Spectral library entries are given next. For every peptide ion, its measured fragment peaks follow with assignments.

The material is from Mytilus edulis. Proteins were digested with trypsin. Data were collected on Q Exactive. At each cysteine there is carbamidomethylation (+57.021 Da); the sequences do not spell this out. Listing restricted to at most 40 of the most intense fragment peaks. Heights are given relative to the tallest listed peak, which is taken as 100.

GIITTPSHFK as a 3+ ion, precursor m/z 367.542
84.04 6
84.08 19 K-NH3 immonium
86.10 100 L/I immonium
110.07 15 H immonium
120.08 36 F immonium
129.10 23 y1-H2O
130.09 23 y1-NH3
136.08 9
143.12 73 a2
147.11 25 y1
171.11 12 b2
183.15 20
187.11 8
187.14 9
197.13 8
204.60 47
211.14 34
225.10 6 int(SH)
228.66 8
244.16 6
246.18 18
252.11 12
279.16 6
294.18 6 y2
308.17 7 y5^2
310.21 8
320.13 7
321.13 6
332.13 6
339.14 15
350.14 20
359.26 6
406.18 13
418.18 7
431.24 7 y3
436.19 22
456.32 32
615.32 21 y5
716.37 6 y6
817.41 6 y7
Match confidence: very high, 99%

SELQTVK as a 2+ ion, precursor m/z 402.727
60.04 24 a1
70.07 10
72.08 14 V immonium
84.04 13 E-H2O immonium
84.08 23 K-NH3 immonium
86.10 100 L/I immonium
87.06 7
101.07 10 Q immonium
102.06 10 E immonium
110.07 18
120.08 6
126.06 18
129.10 22 y1-H2O
130.09 12 y1-NH3
136.08 13
143.12 5
144.07 5
147.11 26 y1
154.05 22
171.08 16
175.12 12
185.08 5
189.09 67 a2
201.12 6 int(TV)
217.08 28 b2
234.14 9
242.15 15 int(LQ)
246.18 9 y2
288.20 12
325.19 10 int(LQT-H2O)
343.20 10 int(LQT)
346.12 9
347.23 24 y3
424.25 5
457.28 6 y4-H2O
458.26 12 y4-NH3
475.29 11 y4
507.26 8
588.37 37 y5
692.34 22
Match confidence: very high, 98%

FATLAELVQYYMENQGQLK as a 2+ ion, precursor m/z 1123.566
169.13 19
175.12 11
185.17 11
187.14 11 int(TL-CO)
197.13 26 int(TL-H2O)
201.12 22
215.14 18 int(TL)
219.11 28 b2
279.13 34
302.15 56 b3-H2O
313.18 14
314.17 21 int(LAE)
320.16 55 b3
339.20 16
342.23 16
378.81 12
424.23 14
445.27 31 y4
486.26 18 b5-H2O
522.30 19
541.27 15
544.27 26
573.33 18 y5
615.31 30 b6-H2O
633.32 33 b6
687.38 81 y6
728.39 28 b7-H2O
816.42 25 y7
947.47 75 y8
957.45 70
1110.53 100 y9
1273.58 94 y10
1384.62 85 y11-NH3
1401.62 99
1402.64 26
1500.71 70 y12
1613.80 69 y13
1706.78 20
1784.28 20
Match confidence: very high, 99%

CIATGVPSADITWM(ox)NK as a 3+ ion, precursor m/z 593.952
129.10 95 y1-H2O
136.08 58
147.11 47 y1
159.09 46 W immonium
175.12 58
183.11 32
187.07 36
197.13 29
200.14 28
201.12 41
215.14 65
225.10 33
226.12 29
246.13 100 a2
261.15 52 y2
274.12 30 b2
344.19 30 y3-CH4SO
348.19 33
355.07 41
371.15 63 int(PSAD)
408.19 41 y3
461.27 36
490.30 64
503.22 29 b5
530.27 32 y4-CH4SO
567.29 29
602.29 36 b6
603.38 75
631.32 48 y5-CH4SO
695.32 78 y5
740.44 46
758.34 33
758.47 29
824.42 43
928.39 29
944.54 49
1017.49 33 y9-CH4SO
1081.50 32 y9
1083.57 36
1214.61 63
Match confidence: very high, 99%

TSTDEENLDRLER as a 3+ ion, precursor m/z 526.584
110.07 18
116.07 20
120.08 18
129.07 27
129.10 41
130.09 23
136.08 23
143.08 16
147.11 35
159.09 24
159.11 22
161.09 47 a2
171.08 32 b2-H2O
175.12 48 y1
189.09 28 b2
199.07 22 int(TD-H2O)
216.10 53
217.08 20 int(TD)
234.14 34
246.13 27
287.17 36 y4^2
420.22 47
458.26 25 y7^2
480.89 17
522.77 41 y8^2
535.25 36
578.29 18 y9-H2O^2
587.29 100 y9^2
636.30 15 y10-NH3^2
644.81 89 y10^2
648.34 47
671.35 21 y5-NH3
695.33 82 y11^2
695.83 87 y11^2 isotope
720.83 19
735.36 47
736.35 20
738.85 55 y12^2
777.36 17
836.41 75
Match confidence: very high, 99%

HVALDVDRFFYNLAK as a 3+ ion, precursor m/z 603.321
129.10 40 y1-H2O
130.09 29 y1-NH3
136.08 27 Y immonium
147.11 32 y1
159.09 12
164.12 27
200.14 9 y2-H2O
201.12 10 y2-NH3
209.14 100 a2
218.15 21 y2
237.13 54 b2
274.19 13
278.11 9 int(YN)
290.16 23 b3-H2O
308.17 9 b3
527.27 12 b9^2
536.28 11 b5
593.20 19
600.81 18 b10^2
637.33 12
682.34 13 b11^2
682.84 19 b11^2 isotope
739.36 21 b12^2
786.41 18 y13^2
835.33 9
942.45 10
943.45 11
964.49 14
1057.47 11
1127.55 18
1170.55 8
1171.55 12
1213.60 12
1241.59 43
1326.68 17
1328.67 8
1340.66 13
1341.68 13
1354.67 11
1425.73 14
Match confidence: very high, 99%